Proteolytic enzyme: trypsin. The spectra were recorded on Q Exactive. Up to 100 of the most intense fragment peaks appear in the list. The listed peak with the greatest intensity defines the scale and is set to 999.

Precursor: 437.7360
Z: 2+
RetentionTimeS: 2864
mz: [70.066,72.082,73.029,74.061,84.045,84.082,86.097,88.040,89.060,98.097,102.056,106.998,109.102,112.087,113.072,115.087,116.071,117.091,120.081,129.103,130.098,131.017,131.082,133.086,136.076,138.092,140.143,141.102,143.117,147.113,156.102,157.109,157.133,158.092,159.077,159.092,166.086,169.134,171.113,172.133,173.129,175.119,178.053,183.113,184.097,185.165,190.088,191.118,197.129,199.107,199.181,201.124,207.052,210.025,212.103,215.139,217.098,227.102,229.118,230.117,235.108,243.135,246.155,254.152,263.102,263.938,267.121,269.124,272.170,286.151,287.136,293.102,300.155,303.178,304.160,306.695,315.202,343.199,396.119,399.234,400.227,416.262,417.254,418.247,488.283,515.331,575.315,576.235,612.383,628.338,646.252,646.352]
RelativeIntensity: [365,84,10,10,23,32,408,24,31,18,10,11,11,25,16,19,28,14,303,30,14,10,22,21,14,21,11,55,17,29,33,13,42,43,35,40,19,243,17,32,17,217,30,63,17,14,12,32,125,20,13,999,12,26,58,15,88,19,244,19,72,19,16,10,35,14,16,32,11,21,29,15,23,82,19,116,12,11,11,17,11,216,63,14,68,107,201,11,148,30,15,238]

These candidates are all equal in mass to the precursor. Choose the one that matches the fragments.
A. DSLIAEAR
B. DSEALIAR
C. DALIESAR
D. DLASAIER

Final answer: D, DLASAIER. Matched b and y ions stand at 2 for A, 2 for B, 4 for C and 7 for D.

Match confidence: 99%
Ion assignments: 175.119 y1, 304.160 y2, 488.283 y4, 575.315 y5, 646.352 y6, 229.118 b2, 300.155 b3, 157.109 y1-H2O, 158.092 y1-NH3, 286.151 y2-H2O, 287.136 y2-NH3, 399.234 y3-H2O, 628.338 y6-H2O, 88.040 a1, 201.124 a2, 131.082 internal AS-CO, 159.077 internal AS, 215.139 internal IE-CO, 243.135 internal IE, 343.199 internal LASA, 84.045 imm E-H2O, 86.097 imm L/I, 102.056 imm E, 112.087 imm R-NH3